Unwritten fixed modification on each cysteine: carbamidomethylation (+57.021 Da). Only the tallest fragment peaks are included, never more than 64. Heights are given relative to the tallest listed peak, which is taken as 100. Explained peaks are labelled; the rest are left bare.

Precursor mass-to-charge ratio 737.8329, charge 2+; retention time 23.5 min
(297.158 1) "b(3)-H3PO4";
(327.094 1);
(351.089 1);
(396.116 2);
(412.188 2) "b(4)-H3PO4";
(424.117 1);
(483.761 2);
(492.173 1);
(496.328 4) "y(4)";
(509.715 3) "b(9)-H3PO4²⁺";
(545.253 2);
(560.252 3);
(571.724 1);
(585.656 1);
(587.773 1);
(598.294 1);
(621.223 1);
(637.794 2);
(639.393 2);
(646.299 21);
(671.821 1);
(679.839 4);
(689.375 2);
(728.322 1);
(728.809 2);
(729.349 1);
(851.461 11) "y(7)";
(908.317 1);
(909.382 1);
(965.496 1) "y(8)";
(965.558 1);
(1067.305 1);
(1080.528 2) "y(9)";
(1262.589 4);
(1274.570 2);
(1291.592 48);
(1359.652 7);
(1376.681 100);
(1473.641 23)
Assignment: IS(+79.97)NDNPEEHVLK
Reliability: fairly confident, 90%
Modified residues: phosphorylation on S2; Monoisotopic mass: 1473.6501 Da; Share of listed intensity explained: 9%; Bond coverage: 4 of 11; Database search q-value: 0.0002; Protein match: Activity-dependent neuroprotector homeobox protein (ADNP, Q9H2P0); Location: 903-914; Precursor neutral mass: 1473.651 Da; Order not shown by the fragments: I1-N3, P6-E8, H9-K12

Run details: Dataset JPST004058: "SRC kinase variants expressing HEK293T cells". Sample: Homo sapiens. Conditions of this sample: strain: HEK293T; material: cell lysate; extract: TiO2 phosphopeptide enrichment. Digestion: trypsin.